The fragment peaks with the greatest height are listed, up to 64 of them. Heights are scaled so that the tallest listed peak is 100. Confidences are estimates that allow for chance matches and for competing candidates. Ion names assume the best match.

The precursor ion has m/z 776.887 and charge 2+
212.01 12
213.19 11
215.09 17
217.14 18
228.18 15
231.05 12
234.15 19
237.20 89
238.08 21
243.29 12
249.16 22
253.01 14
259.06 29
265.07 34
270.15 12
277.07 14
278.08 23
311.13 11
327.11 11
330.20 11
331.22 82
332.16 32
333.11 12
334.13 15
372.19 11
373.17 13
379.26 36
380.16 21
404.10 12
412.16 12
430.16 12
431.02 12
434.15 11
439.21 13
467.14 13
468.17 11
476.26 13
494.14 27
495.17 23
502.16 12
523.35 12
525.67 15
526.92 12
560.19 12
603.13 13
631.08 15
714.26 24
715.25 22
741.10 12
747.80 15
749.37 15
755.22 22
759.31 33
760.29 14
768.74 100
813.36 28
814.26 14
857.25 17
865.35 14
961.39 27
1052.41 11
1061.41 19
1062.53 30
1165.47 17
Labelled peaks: {"y2": 234.15, "y3": 331.22, "y4": 494.14, "y6": 714.26, "y7": 813.36, "y9": 1061.41, "b2": 265.07, "b3": 379.26, "y2-NH3": 217.14, "y4-H2O": 476.26, "a2": 237.20, "precursor-NH3^2": 768.74, "y7 iso1": 814.26}
Putative peptide: TYNLTFVGYYPSK (95%)
PTMs: none
Formula: C75H105N15O21
Share of listed intensity explained: 38%
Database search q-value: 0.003
Source protein: Penicillin-binding protein H (pbpH, Q796K8)
Protein positions: 651-663
Protein's organism: Bacillus subtilis
Order not fixed by the main ion series: T1-Y2, T5-F6, G8-Y9, S12-K13

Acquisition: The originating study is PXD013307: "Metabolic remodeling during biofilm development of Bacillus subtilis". Sample from Bacillus subtilis subsp. subtilis NCIB 3610 = ATCC 6051 = DSM 10. The sample: strain: NCIB 3610; material: pellicle biofilm cells; time: 28 h. The enzyme used for digestion was trypsin. The technique used to fragment the peptides was HCD. MS2 resolution: low (0.5 m/z tolerance).